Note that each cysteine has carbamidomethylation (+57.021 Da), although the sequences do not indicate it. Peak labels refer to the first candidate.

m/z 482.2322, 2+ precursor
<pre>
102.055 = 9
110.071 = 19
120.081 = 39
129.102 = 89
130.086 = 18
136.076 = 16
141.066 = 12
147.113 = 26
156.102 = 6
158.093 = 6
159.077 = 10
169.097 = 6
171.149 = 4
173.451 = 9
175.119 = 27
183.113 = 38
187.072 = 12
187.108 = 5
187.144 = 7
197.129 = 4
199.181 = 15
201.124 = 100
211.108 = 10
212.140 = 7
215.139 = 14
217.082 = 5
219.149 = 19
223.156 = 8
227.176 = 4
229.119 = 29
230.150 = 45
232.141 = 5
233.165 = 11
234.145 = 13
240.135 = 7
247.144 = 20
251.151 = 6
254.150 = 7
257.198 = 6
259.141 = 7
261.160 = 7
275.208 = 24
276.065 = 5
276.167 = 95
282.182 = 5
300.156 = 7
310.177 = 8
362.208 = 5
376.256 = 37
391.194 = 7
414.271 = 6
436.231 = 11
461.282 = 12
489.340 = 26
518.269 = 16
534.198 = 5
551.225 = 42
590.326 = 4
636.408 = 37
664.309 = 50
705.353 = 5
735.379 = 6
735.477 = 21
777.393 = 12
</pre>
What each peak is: y1 at 175.12 | y2 at 276.17 | y3 at 391.19 | y4 at 551.23 | y5 at 664.31 | y6 at 777.39 | b2 at 187.07 | b3 at 300.16 | y1-17 at 158.09 | y2-17 at 259.14 | y4-17 at 534.20 | a2 at 159.08
Proposed peptide: ADILCDTR
Posterior probability: 99%
Molecular formula: C38H66N12O15S
Intensity explained: 24%
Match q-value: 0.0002
Species: Fusobacterium nucleatum
Neutral mass: 962.450 Da

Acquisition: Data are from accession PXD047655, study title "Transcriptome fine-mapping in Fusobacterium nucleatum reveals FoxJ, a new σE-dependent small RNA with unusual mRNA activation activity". The specimen is from Fusobacterium nucleatum subsp. nucleatum ATCC 23726. For digestion, trypsin was used. Instrument: Orbitrap Fusion (fragmentation by HCD).